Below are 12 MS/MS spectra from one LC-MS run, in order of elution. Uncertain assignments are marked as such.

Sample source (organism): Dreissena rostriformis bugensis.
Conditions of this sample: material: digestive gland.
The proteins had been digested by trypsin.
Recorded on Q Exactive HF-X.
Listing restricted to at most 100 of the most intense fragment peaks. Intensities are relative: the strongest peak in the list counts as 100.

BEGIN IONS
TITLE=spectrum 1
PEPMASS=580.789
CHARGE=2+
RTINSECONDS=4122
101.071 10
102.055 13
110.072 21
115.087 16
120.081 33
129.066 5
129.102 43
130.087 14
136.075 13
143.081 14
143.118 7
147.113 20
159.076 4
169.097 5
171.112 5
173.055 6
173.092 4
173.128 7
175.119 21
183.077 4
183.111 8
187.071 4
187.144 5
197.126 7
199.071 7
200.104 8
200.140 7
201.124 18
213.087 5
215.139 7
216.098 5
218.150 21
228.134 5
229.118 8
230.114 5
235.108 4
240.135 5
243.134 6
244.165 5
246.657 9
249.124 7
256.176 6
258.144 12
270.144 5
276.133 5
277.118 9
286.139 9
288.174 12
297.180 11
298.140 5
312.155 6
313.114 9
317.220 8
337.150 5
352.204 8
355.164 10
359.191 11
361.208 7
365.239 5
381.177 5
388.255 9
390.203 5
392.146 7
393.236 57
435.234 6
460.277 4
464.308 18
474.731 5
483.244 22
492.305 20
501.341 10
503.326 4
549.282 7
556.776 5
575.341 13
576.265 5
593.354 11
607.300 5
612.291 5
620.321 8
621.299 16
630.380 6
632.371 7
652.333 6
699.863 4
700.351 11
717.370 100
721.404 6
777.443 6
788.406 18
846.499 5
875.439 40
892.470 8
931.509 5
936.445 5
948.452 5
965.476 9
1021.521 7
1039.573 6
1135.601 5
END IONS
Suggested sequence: DGLSAPATIC(cam)R (99%)
Modified residues: carbamidomethylation on C10 | Stretches of unproven order: D1-G2, T8-C10
Fragment matches: 717.370 (y6); 875.439 (y8); 175.119 (y1); 788.406 (y7); 258.144 (a3); 359.191 (y6^2+); 700.351 (y6-NH3); 355.164 (b4-H2O); 286.139 (b3); 620.321 (y5); 549.282 (y4); 173.055 (b2); 240.135 (int. APA); 270.144 (int. PAT)

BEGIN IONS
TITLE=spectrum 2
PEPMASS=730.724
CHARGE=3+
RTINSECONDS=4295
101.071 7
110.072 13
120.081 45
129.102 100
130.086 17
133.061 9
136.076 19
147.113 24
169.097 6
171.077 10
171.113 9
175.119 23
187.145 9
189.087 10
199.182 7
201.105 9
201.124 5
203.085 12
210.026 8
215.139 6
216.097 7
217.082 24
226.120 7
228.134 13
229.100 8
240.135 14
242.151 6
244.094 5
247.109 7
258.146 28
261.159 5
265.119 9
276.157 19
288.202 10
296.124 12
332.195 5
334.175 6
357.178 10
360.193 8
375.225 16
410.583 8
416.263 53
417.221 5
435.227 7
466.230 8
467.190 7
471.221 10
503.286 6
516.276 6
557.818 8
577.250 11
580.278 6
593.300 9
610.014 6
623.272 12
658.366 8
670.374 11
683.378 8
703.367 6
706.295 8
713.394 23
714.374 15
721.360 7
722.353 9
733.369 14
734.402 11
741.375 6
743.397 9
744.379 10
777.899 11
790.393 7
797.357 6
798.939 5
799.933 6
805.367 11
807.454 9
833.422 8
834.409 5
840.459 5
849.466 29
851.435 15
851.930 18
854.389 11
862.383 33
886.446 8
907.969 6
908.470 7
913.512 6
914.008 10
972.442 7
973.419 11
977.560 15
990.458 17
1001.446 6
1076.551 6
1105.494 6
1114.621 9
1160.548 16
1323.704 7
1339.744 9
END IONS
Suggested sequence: TDFKTEKPQHGITAFLVEK with an M+1 precursor (99%)
Modified residues: none | Protein match: Uncharacterized protein (DPMN_024711, A0A9D4LRV9) | Stretches of unproven order: T1-D2, E6-K7, P8-Q9, G11-I12, T13-A14
Fragment matches: 129.102 (y1-H2O); 120.081 (imm(F)); 849.466 (y15^2+); 258.146 (y2-H2O); 217.082 (b2); 147.113 (y1); 276.157 (y2); 851.930 (b15^2+ isotope); 130.086 (y1-NH3); 375.225 (y3); 977.560 (y9); 851.435 (b15^2+); 733.369 (b13-H2O^2+); 110.072 (imm(H)); 670.374 (y12^2+); 777.899 (b14^2+); 189.087 (a2); 914.008 (y16^2+ isotope); 1114.621 (y10); 807.454 (y7); 593.300 (b5); 1339.744 (y12); 658.366 (y17^3+); 557.818 (y10^2+); 908.470 (b16^2+ isotope); 101.071 (imm(Q)); 913.512 (y16^2+); 907.969 (b16^2+); 840.459 (y15-H2O^2+); 332.195 (int. AFL); 798.939 (y14^2+)

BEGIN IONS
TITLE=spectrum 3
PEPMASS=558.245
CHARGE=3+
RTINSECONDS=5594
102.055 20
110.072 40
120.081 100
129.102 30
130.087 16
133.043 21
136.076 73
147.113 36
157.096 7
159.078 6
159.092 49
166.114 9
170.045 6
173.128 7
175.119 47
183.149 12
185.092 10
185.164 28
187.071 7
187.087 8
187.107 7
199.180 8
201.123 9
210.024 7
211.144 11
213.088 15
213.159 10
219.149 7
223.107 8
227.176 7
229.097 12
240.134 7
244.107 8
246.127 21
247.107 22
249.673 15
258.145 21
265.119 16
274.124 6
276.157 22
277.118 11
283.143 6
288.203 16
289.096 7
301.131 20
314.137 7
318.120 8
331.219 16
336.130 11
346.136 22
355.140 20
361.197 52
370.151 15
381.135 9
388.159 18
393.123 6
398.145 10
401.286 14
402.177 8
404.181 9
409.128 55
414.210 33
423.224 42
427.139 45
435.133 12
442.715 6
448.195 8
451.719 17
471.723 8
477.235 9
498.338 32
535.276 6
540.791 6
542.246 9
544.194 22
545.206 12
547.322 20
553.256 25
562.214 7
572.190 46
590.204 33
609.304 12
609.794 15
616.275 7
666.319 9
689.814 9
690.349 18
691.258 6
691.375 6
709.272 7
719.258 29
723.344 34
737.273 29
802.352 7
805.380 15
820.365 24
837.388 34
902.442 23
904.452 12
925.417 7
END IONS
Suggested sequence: EYC(cam)IYDAYFDRR with an M+2 precursor (90%)
Modified residues: carbamidomethylation on C3 | Protein match: Uncharacterized protein (DPMN_000991, A0A9D4MK40) | Stretches of unproven order: E1-Y2, A7-D10
Fragment matches: 120.081 (imm(F)); 136.076 (imm(Y)); 175.119 (y1); 414.210 (y6^2+); 553.256 (y8^2+); 133.043 (imm(C(cam))); 102.055 (a1); 265.119 (a2); 331.219 (y2); 609.794 (y9^2+); 435.133 (b3-H2O); 689.814 (y10^2+); 166.114 (y2^2+); 471.723 (y7^2+); 925.417 (y7-NH3)

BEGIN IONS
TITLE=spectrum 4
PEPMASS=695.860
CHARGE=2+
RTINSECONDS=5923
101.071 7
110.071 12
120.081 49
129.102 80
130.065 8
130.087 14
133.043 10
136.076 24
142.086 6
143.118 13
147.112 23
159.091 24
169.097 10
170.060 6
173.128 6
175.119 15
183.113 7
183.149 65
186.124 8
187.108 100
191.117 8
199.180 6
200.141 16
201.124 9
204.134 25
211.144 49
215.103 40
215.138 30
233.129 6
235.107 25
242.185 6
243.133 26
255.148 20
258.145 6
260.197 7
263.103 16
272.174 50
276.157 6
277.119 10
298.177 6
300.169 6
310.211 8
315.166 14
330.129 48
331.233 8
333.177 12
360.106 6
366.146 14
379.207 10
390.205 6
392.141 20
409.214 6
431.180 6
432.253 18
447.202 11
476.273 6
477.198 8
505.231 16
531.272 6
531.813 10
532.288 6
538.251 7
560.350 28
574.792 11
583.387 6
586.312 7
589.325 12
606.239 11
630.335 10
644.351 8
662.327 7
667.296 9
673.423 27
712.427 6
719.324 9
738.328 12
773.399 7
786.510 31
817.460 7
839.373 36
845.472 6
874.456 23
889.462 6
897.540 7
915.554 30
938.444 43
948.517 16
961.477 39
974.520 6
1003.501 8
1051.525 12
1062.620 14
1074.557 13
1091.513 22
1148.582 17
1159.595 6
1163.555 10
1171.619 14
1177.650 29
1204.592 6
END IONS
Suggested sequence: FAPLSTEQMIPR with an M+1 precursor (95%)
Modified residues: none | Protein match: Activator 1 subunit 5 (DPMN_007242, A0A9D4MY50) | Stretches of unproven order: F1-A2, Q8-I10
Fragment matches: 272.174 (y2); 120.081 (imm(F)); 961.477 (y8); 874.456 (y7); 255.148 (y2-NH3); 175.119 (y1); 1171.619 (y10); 1074.557 (y9); 191.117 (a2); 644.351 (y5); 586.312 (y10^2+); 773.399 (y6); 101.071 (imm(Q))

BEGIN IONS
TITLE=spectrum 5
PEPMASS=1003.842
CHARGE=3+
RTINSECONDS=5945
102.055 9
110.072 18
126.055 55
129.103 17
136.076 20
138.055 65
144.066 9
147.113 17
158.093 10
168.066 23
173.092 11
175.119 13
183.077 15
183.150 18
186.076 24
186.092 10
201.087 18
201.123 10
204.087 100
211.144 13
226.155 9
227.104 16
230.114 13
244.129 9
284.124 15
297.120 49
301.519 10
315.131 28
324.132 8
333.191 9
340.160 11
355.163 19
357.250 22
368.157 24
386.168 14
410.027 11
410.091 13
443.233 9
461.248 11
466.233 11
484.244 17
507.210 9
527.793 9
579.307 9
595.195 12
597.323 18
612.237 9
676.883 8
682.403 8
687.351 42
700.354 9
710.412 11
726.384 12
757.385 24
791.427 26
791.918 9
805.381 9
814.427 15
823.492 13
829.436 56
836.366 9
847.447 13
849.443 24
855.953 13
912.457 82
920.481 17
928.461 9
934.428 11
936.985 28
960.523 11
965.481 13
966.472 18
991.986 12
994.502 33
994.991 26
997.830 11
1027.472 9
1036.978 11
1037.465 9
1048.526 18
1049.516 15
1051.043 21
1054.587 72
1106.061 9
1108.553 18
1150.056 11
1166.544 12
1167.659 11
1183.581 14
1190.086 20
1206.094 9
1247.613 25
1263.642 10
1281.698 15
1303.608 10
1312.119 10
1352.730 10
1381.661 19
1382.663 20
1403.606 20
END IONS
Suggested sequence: IPEGSIILLHAC(cam)AHNPTGVDPQPEQWK with an M+2 precursor (85%) or IPEGSIILLHAC(cam)AHN(deam)PTGVDPQPEQWK with an M+1 precursor (10%)
The extra dalton could be deamidation or an isotope peak.
Modified residues: carbamidomethylation on C12 | Protein match: Aspartate aminotransferase (DPMN_173417, A0A9D4E5F0) | Stretches of unproven order: E3-S5, L9-N15, P16-T17, G18-V19, P21-Q22, P23-E24
Fragment matches, taking the likeliest candidate: 912.457 (y7); 687.351 (y5); 1382.663 (y12 isotope); 1381.661 (y12); 355.163 (int. QPE); 1108.553 (y9-H2O); 183.150 (a2); 597.323 (b6); 110.072 (imm(H)); 1048.526 (b20^2+); 129.103 (y1-H2O); 484.244 (b5); 147.113 (y1); 284.124 (int. PEG); 1183.581 (y10); 823.492 (b8); 965.481 (y26^3+); 211.144 (b2); 1166.544 (y10-NH3); 710.412 (b7); 461.248 (y3); 466.233 (b5-H2O); 1027.472 (y8); 579.307 (b6-H2O); 102.055 (imm(E)); 1206.094 (y21^2+); 333.191 (y2)

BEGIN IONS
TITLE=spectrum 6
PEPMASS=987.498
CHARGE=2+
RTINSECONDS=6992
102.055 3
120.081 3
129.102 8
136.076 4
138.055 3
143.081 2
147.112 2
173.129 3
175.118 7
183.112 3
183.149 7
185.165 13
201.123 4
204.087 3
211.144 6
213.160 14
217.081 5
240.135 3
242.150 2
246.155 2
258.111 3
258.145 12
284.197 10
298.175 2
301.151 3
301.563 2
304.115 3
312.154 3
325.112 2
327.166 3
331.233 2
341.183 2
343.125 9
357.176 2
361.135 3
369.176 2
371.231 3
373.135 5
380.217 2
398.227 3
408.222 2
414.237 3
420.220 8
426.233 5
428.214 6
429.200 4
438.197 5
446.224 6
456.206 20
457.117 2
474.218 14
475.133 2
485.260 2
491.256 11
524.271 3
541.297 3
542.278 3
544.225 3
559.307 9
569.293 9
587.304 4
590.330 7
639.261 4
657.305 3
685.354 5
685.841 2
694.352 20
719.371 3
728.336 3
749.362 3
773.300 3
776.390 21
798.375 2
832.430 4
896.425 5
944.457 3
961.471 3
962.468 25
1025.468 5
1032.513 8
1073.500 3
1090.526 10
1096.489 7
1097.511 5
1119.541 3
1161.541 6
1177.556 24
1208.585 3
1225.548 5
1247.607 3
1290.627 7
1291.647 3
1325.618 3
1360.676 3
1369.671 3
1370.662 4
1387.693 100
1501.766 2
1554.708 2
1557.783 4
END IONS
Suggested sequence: LSESGLPLSK(fo)WGEAAGTSR (90%)
Modified residues: formylation on K10 | Protein match: Peroxisomal bifunctional enzyme (DPMN_149444, A0A9D4FCQ3) | Stretches of unproven order: L1-S2, E3-G5, P7-L8, K10-A14, G16-S18
Fragment matches: 1387.693 (y13); 1177.556 (y11); 456.206 (b5-H2O); 694.352 (y13^2+); 474.218 (b5); 258.145 (int. SGL); 491.256 (y5); 1090.526 (y10); 569.293 (b6-H2O); 559.307 (a6); 420.220 (y4); 175.118 (y1); 183.149 (int. LP-CO); 211.144 (int. LP); 446.224 (a5); 217.081 (int. SE); 201.123 (b2); 1370.662 (y13-NH3); 587.304 (b6); 183.112 (b2-H2O); 304.115 (int. SES); 173.129 (a2); 361.135 (int. SESG); 312.154 (b3-H2O); 1369.671 (y13-H2O); 1073.500 (y10-NH3); 301.151 (int. AAGT); 240.135 (int. SGL-H2O); 102.055 (imm(E)); 298.175 (int. PLS); 143.081 (int. AA); 685.841 (y13-NH3^2+)

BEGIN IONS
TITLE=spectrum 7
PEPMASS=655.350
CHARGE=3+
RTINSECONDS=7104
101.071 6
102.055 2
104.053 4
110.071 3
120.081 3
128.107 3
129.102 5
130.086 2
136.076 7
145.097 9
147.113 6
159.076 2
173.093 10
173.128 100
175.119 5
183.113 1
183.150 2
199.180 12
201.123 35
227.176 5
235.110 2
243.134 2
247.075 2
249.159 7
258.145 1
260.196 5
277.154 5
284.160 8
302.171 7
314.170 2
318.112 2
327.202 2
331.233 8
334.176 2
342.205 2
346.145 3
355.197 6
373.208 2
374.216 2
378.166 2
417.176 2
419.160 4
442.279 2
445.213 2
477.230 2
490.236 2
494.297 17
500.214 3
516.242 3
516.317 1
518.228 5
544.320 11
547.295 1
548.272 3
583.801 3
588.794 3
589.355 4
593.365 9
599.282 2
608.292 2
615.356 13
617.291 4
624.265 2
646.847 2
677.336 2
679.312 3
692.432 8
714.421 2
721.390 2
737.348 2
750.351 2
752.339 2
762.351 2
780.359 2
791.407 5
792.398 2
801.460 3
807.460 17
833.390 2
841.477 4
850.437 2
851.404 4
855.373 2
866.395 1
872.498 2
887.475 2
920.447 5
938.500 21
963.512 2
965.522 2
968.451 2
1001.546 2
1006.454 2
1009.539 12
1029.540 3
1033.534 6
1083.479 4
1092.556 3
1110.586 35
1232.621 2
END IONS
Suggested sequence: not identified

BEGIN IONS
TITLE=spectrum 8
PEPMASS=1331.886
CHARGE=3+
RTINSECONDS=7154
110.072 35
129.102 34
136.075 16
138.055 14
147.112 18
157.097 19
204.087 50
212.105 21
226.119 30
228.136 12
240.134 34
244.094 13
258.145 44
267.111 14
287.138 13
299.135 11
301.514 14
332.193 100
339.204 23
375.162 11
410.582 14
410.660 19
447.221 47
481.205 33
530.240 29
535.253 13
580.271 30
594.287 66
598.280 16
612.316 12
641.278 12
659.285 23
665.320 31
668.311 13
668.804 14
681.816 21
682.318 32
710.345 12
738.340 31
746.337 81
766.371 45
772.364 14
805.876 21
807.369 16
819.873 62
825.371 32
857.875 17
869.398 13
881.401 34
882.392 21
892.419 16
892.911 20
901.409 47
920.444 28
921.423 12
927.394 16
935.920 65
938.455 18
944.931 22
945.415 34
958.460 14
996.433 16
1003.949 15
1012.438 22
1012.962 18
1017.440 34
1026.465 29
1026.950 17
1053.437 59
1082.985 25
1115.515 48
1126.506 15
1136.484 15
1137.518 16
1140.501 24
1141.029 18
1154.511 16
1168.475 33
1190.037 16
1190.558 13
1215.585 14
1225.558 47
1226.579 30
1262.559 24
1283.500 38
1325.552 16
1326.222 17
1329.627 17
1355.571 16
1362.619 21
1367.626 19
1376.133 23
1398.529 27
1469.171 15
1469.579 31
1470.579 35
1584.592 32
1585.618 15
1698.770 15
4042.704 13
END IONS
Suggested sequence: GVTVDEHSISEAHEFYSYLQEDADDDGDDTDFGGQK with an M+2 precursor (65%) or GVTVDEHSISEAHEFYSYLQ(deam)EDADDDGDDTDFGGQK with an M+1 precursor (20%)
The extra dalton could be deamidation or an isotope peak.
Fragment matches, taking the likeliest candidate: 332.193 (y3); 746.337 (b14^2+); 935.920 (b17-H2O^2+); 819.873 (b15^2+); 901.409 (b16^2+); 1225.558 (b12); 258.145 (b3); 110.072 (imm(H)); 1017.440 (b18-H2O^2+); 240.134 (b3-H2O); 129.102 (a2); 1168.475 (y21-H2O^2+); 481.205 (int. VDEH); 682.318 (b13^2+ isotope); 825.371 (b8); 738.340 (b7); 1026.465 (b18^2+); 920.444 (b9-H2O); 1082.985 (b19^2+); 339.204 (b4-H2O); 944.931 (b17^2+); 681.816 (b13^2+); 1362.619 (b13); 157.097 (b2); 938.455 (b9); 147.112 (y1); 1325.552 (prec-NH3^3+); 136.075 (imm(Y)); 1154.511 (b11); 807.369 (b8-H2O); 710.345 (a7)

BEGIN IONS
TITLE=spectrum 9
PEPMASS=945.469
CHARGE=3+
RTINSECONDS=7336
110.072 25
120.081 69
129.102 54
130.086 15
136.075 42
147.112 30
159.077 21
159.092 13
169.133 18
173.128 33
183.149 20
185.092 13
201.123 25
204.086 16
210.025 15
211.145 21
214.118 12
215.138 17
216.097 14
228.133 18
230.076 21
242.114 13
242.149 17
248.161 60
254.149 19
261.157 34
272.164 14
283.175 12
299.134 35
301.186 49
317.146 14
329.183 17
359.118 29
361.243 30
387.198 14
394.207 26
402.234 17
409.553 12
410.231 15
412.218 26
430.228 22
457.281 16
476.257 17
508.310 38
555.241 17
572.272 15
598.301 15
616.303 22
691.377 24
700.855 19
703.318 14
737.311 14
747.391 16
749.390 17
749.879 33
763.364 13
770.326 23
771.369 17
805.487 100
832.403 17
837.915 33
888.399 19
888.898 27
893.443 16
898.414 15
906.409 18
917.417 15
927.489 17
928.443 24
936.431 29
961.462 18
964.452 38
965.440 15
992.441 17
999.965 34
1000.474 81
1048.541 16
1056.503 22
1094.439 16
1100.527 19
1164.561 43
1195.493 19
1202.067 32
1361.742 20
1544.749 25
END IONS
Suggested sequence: GTTGLGFSIAGGSDNPHVDEDPSIFITK with an M+2 precursor (98%)
Modified residues: none | Protein match: Disks large homolog 1 (DPMN_134992, A0A9D4G0Z2) | Stretches of unproven order: G1-T2, T3-G4, G6-S8, G11-N15, H17-V18, D19-D21, P22-I24
Fragment matches: 805.487 (y7); 1000.474 (y19^2+ isotope); 120.081 (imm(F)); 248.161 (y2); 129.102 (y1-H2O); 1164.561 (y10); 508.310 (y4); 964.452 (y18^2+); 299.134 (b4-H2O); 999.965 (y19^2+); 1202.067 (y23^2+); 361.243 (y3); 147.112 (y1); 412.218 (b5-H2O); 110.072 (imm(H)); 616.303 (b7-H2O); 430.228 (b5); 1056.503 (y20^2+); 159.077 (b2); 700.855 (y12^2+); 228.133 (int. GLG); 242.149 (int. IAG); 749.390 (y13^2+); 329.183 (int. TGLG); 402.234 (a5); 898.414 (y16-H2O^2+); 130.086 (y1-NH3); 317.146 (b4); 242.114 (b3-H2O)

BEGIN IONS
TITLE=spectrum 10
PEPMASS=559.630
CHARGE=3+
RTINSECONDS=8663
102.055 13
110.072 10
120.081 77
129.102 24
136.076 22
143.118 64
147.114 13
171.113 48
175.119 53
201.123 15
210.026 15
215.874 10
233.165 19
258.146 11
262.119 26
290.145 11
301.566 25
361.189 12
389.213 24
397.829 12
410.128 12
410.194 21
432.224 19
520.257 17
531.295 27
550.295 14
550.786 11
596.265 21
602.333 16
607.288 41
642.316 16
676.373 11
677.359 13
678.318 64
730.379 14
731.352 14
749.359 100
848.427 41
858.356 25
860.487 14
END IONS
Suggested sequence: unknown

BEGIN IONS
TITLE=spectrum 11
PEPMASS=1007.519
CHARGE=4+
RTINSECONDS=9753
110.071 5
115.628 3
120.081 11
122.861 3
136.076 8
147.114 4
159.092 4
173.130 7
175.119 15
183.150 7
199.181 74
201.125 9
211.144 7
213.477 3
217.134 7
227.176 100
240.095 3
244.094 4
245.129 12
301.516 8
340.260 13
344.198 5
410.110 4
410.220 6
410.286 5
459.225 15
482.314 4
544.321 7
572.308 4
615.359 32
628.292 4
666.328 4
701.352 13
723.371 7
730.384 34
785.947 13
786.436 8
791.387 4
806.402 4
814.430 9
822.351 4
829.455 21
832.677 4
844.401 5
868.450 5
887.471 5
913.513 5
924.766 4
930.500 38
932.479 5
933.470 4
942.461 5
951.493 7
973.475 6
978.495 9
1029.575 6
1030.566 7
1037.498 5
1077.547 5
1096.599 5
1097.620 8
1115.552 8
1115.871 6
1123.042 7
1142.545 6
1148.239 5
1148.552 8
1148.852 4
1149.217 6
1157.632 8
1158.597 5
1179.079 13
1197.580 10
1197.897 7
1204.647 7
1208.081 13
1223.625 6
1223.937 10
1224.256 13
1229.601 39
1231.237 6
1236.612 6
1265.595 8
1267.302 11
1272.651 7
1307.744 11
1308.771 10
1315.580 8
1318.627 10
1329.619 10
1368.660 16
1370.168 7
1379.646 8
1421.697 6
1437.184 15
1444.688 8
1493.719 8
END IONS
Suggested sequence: LILPFVDLELHTYDLGIENRDATDDQVTVDAANAIR with an M+1 precursor (99%)
Modified residues: none | Protein match: Isocitrate dehydrogenase [NADP] (DPMN_100112, A0A9D4R7W7) | Stretches of unproven order: P4-F5, V6-E9, T12-Y13, L15-I17, E18-D24, A32-I35
Fragment matches: 227.176 (b2); 199.181 (a2); 1229.601 (y33^3+); 930.500 (y9); 730.384 (y7); 615.359 (y6); 829.455 (y8); 1368.660 (y25^2+); 459.225 (int. PFVD); 1437.184 (y26^2+); 175.119 (y1); 701.352 (int. PFVDLE); 1179.079 (y22^2+); 340.260 (b3); 245.129 (int. PF); 120.081 (imm(F)); 1267.302 (y34^3+); 201.125 (int. VT); 1493.719 (y27^2+); 1157.632 (y11); 136.076 (imm(Y)); 183.150 (int. LP-CO); 544.321 (y5); 217.134 (int. PF-CO); 1272.651 (y12); 173.130 (int. VT-CO); 211.144 (int. LP); 1236.612 (y23^2+); 1029.575 (y10); 344.198 (int. PFV); 1037.498 (y19^2+); 1148.239 (y31^3+); 110.071 (imm(H)); 572.308 (int. PFVDL); 244.094 (int. EN)

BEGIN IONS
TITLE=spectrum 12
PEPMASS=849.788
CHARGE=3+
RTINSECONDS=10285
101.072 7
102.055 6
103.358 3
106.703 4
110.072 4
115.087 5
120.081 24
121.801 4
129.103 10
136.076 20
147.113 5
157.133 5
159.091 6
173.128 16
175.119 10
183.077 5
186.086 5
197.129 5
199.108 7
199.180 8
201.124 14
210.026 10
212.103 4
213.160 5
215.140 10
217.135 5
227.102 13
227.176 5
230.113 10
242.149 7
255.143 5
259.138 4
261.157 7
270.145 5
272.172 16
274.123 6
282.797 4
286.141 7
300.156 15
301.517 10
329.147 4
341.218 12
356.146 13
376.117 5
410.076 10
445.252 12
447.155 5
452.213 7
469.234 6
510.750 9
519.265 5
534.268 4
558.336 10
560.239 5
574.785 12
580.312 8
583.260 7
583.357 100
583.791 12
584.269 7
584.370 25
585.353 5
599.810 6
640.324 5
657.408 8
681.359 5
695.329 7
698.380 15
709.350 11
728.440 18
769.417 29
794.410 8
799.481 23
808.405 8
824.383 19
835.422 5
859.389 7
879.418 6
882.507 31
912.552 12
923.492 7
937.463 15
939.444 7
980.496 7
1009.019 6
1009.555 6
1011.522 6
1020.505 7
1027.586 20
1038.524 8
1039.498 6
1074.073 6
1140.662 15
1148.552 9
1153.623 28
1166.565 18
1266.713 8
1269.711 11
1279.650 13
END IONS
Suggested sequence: ITHEVDELTQIIGDVIADPTLPR with an M+2 precursor (99%)
Modified residues: none | Protein match: DNA-directed RNA polymerase subunit (DPMN_088342, A0A9D4KUW1) | Stretches of unproven order: I1-T2, H3-V5, G13-V15, P19-L21
Fragment matches: 583.357 (y5); 882.507 (y8); 769.417 (y7); 1153.623 (y11); 824.383 (b7); 1166.565 (b10); 272.172 (y2); 698.380 (y6); 937.463 (b8); 300.156 (int. IAD); 1279.650 (b11); 574.785 (b10-H2O^2+); 583.791 (b10^2+); 230.113 (int. TQ); 175.119 (y1); 215.140 (b2); 1148.552 (b10-H2O); 510.750 (b9-H2O^2+); 1266.713 (y12); 199.180 (int. II-CO); 580.312 (b5); 1038.524 (b9); 1020.505 (b9-H2O); 199.108 (int. PT); 695.329 (b6); 101.072 (imm(Q)); 286.141 (int. IGD); 242.149 (int. QI); 102.055 (imm(E)); 469.234 (b8^2+); 640.324 (b11^2+); 227.176 (int. II); 255.143 (y2-NH3); 197.129 (b2-H2O); 681.359 (y6-NH3); 213.160 (int. VI); 212.103 (int. TQ-H2O); 110.072 (imm(H))